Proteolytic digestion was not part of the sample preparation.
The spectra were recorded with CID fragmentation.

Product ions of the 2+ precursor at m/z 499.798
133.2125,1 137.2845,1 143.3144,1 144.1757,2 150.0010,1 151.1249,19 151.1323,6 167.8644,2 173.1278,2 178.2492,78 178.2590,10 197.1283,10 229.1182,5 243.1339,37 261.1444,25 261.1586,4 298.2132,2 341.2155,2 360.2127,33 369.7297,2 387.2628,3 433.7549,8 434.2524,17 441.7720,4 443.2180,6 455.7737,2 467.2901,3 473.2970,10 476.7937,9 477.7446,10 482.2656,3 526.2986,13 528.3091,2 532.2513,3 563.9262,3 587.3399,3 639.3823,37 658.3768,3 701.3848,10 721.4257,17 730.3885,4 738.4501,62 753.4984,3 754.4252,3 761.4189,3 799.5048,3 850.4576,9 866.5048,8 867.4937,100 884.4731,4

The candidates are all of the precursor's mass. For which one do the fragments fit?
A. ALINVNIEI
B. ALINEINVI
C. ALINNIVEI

Pick C, ALINNIVEI.

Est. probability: 99%
Explained peaks: 229.1182 -> internal VE | 243.1339 -> y2-H2O | 261.1444 -> y2 | 298.2132 -> b3 | 341.2155 -> internal LIN | 360.2127 -> y3 | 473.2970 -> y4 | 526.2986 -> b5 | 587.3399 -> y5 | 639.3823 -> b6 | 701.3848 -> y6 | 721.4257 -> b7-NH3 | 738.4501 -> b7 | 867.4937 -> b8